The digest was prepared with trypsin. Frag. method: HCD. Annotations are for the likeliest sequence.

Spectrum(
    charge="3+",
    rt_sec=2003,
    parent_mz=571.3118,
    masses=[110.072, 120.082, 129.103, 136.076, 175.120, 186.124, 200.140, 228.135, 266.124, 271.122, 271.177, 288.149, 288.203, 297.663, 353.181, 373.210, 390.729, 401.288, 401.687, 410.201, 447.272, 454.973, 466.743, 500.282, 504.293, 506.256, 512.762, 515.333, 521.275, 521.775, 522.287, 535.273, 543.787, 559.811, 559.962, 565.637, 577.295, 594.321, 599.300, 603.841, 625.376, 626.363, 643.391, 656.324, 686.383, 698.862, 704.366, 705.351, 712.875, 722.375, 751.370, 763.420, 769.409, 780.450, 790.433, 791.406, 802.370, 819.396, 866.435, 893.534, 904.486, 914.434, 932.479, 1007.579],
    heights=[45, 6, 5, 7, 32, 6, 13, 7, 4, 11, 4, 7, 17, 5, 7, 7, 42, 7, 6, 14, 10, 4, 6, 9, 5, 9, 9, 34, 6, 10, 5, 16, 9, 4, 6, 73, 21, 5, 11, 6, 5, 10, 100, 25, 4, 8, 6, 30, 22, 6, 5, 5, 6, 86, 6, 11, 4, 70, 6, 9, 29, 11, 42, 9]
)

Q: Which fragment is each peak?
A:
175.12	y1
288.20	y2
401.29	y3
515.33	y4
643.39	y5
780.45	y6
390.73	y6^2+
893.53	y7
447.27	y7^2+
1007.58	y8
504.29	y8^2+
705.35	b7
353.18	b7^2+
819.40	b8
410.20	b8^2+
932.48	b9
466.74	b9^2+
535.27	b10^2+
599.30	b11^2+
656.32	b12^2+
712.88	b13^2+
769.41	b14^2+
271.18	y2-NH3
626.36	y5-NH3
763.42	y6-NH3
802.37	b8-NH3
401.69	b8-NH3^2+
704.37	b13-NH3^2+
791.41	a8
904.49	a9
565.64	precursor-NH3^3+
200.14	internal-NL-CO
228.14	internal-NL
266.12	internal-HQ
110.07	Imm-H
120.08	Imm-F

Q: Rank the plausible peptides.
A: ASKFAAQ(deam)NLHQNLIR
Conf.: 98%
Could also be: none